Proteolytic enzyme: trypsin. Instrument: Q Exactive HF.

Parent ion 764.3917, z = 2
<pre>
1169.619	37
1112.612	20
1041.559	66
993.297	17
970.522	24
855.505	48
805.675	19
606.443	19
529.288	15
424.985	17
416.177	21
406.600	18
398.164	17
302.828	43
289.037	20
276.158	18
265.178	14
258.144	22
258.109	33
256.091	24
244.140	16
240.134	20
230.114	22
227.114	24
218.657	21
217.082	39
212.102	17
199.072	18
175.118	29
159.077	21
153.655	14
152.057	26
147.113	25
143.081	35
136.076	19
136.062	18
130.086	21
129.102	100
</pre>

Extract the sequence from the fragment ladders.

Neutral mass 1526.769 Da (precursor m/z 764.3917, 2+).

Beginning at water plus a proton (19.018), read the y ions from the C-terminus:
y1 147.113: +128.095 = K
y2 276.158: +129.045 = E
y? 529.288: +253.130 = an open gap
y? 855.505: +326.217 = an open gap
y? 970.522: +115.017 = D
y? 1041.559: +71.037 = A
y? 1112.612: +71.053 = A
y? 1169.619: +57.007 = G
Delta (MH+ - last y): 358.16 = an open gap

Stepping through the b ions from the N-terminus, beginning from a proton (1.007):
b2 143.081: +142.074 = a mass that would fit A + A
b3 258.109: +115.028 = D
b5 416.177: +158.068 = a gap that fits A + S, or G + T (order open)

Joining the ladders at b 258.109 and y 1169.619: 101.06 = T

Result: <142.074>DTGAAD<326.217><253.130>EK, incomplete where a mass is shown.

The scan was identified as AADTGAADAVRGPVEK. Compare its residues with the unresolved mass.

142.074: AA, 142.074 by calculation
326.217: AVR, 326.207 by calculation
253.130: GPV, 253.143 by calculation
Whole peptide: calculated 1526.769 Da, measured 1526.769.

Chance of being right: 0.99
Peak labels: 129.102: y1-H2O | 1041.559: y10 | 855.505: y8 | 217.082: DT internal | 1169.619: y12 | 143.081: b2 | 258.109: b3 | 147.113: y1 | 970.522: y9 | 258.144: y2-H2O | 230.114: a3 | 130.086: y1-NH3 | 159.077: TG internal | 416.177: b5 | 1112.612: y11 | 276.158: y2 | 199.072: DT-H2O internal | 398.164: b5-H2O | 529.288: y5